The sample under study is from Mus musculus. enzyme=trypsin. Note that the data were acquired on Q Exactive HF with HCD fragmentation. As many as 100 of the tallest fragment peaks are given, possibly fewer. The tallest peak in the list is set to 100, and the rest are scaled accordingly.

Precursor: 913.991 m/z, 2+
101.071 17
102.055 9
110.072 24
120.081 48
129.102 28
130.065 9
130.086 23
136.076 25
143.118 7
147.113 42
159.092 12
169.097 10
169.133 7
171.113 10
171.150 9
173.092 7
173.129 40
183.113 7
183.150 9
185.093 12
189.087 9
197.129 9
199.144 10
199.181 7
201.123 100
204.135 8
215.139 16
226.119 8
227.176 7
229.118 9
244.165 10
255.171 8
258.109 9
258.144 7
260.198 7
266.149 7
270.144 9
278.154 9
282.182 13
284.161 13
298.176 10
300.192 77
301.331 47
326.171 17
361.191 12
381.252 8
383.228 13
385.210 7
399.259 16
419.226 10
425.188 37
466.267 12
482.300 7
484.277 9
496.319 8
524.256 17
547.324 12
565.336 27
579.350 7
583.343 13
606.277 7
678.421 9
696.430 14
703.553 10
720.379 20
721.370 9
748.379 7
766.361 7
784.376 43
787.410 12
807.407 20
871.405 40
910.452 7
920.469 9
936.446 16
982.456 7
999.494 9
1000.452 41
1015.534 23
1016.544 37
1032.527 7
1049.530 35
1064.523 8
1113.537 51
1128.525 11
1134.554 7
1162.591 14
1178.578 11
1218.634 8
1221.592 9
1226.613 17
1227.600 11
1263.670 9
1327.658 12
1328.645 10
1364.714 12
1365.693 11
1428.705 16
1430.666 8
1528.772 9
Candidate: TVVVTTILESPYVM(ox)MK (80%) or TVVVTTILESPYVMM(ox)K (10%)
The peaks do not settle the modification site.
Neutral mass: 1825.967 Da
Fragment assignments (top candidate):
147.113 → y1
278.154 → y2
425.188 → y3
524.256 → y4
784.376 → y6
871.405 → y7
1000.452 → y8
1113.537 → y9
1226.613 → y10
1327.658 → y11
1428.705 → y12
201.123 → b2
300.192 → b3
399.259 → b4
129.102 → y1-H2O
130.086 → y1-NH3
361.191 → y3-CH4SO
720.379 → y6-CH4SO
807.407 → y7-CH4SO
936.446 → y8-CH4SO
1049.530 → y9-CH4SO
1263.670 → y11-CH4SO
1364.714 → y12-CH4SO
183.113 → b2-H2O
282.182 → b3-H2O
381.252 → b4-H2O
482.300 → b5-H2O
583.343 → b6-H2O
696.430 → b7-H2O
173.129 → a2
171.150 → VV-CO internal
185.093 → SP internal
197.129 → TI-H2O internal
199.144 → VV internal
199.181 → IL-CO internal
215.139 → TI internal
227.176 → IL internal
102.055 → E immonium
136.076 → Y immonium